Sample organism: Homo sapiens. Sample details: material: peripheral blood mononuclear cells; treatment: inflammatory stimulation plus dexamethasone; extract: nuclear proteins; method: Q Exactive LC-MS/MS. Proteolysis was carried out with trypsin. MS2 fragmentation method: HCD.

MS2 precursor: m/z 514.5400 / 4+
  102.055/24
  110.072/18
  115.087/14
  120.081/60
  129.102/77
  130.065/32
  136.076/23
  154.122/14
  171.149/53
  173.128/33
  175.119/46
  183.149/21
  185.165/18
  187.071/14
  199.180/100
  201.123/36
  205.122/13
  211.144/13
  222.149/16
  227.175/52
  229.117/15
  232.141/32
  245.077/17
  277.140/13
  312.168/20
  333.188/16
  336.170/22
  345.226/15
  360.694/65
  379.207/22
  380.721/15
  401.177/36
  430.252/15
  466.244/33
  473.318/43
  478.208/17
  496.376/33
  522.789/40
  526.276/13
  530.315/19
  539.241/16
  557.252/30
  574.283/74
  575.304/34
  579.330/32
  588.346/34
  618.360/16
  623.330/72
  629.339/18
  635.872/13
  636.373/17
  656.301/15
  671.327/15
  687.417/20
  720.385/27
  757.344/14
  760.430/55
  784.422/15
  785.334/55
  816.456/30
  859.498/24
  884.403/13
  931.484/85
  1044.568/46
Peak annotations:
- 175.119: y1
- 232.141: y2
- 345.226: y3
- 473.318: y4
- 588.346: y5
- 687.417: y6
- 816.456: y7
- 931.484: y8
- 466.244: y8²⁺
- 1044.568: y9
- 522.789: y9²⁺
- 579.330: y10²⁺
- 635.872: y11²⁺
- 574.283: b5
- 671.327: b6
- 336.170: b6²⁺
- 784.422: b7
- 557.252: b5-NH3
- 102.055: imm E
- 636.373: y11²⁺ 13C
Plausible peptides:
1. TKTENPLILIDEVDKIGR as its M+1 isotope: 90%
Modifications: none
Calculated monoisotopic mass: 2053.1419 Da
Intensity explained: 34%
Cleavages seen: 13 of 17
Organism: Homo sapiens
Neutral mass: 2054.131 Da (M+1 peak)